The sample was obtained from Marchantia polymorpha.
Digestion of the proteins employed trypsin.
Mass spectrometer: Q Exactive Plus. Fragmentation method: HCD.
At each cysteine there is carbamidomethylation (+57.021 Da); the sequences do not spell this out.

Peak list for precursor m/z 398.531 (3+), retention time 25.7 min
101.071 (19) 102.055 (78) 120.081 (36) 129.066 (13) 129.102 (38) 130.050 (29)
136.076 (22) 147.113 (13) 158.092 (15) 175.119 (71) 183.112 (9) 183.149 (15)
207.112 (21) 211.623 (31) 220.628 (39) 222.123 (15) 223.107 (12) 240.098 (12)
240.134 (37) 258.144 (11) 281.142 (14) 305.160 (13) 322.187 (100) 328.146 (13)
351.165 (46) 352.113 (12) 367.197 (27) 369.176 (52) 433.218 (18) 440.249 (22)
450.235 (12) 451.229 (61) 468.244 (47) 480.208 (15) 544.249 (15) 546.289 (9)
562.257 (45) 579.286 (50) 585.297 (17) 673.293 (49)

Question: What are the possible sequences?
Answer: EKEVEQEFR (high)

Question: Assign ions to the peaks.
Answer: 101.071 Imm-Q; 102.055 a1; 120.081 Imm-F; 158.092 y1-NH3; 175.119 y1; 240.134 b2-H2O; 258.144 b2; 281.142 y4-H2O++; 305.160 y2-NH3; 322.187 y2; 369.176 b3-H2O; 433.218 y3-H2O; 451.229 y3; 468.244 b4-H2O; 562.257 y4-NH3; 579.286 y4

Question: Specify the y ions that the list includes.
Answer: y1, y2, y3 and y4.

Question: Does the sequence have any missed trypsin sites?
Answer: The number of missed sites is 1: after K2.

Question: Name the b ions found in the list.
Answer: b2.